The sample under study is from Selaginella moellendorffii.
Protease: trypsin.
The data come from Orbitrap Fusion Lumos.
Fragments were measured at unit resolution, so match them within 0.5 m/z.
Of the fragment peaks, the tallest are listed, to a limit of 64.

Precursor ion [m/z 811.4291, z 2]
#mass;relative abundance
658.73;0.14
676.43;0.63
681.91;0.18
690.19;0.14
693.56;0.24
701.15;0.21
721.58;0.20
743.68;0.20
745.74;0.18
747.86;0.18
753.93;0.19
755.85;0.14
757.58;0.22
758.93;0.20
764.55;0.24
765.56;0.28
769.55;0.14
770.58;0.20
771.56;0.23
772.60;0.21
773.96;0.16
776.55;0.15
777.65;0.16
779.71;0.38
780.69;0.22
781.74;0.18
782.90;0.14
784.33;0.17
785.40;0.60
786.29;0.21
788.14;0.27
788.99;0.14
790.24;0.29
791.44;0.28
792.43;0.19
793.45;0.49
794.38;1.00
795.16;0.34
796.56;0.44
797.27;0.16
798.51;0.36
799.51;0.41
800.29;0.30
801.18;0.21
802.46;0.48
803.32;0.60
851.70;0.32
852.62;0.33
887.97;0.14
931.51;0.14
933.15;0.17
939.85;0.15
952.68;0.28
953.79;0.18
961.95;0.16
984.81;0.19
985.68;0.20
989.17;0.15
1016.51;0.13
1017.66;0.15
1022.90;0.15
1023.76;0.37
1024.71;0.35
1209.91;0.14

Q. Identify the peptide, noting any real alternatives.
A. ELGISVATSASLM[+15.9949]QAK [0.98]

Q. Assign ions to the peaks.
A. 693.56 (y6) | 764.55 (y7) | 771.56 (b8) | 802.46 (prec-H2O^2) | 851.70 (y8) | 952.68 (y9) | 953.79 (y9 iso1) | 1023.76 (y10) | 1209.91 (y12)

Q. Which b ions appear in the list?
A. b8.

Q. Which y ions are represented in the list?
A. y6, y7, y8, y9, y10 and y12.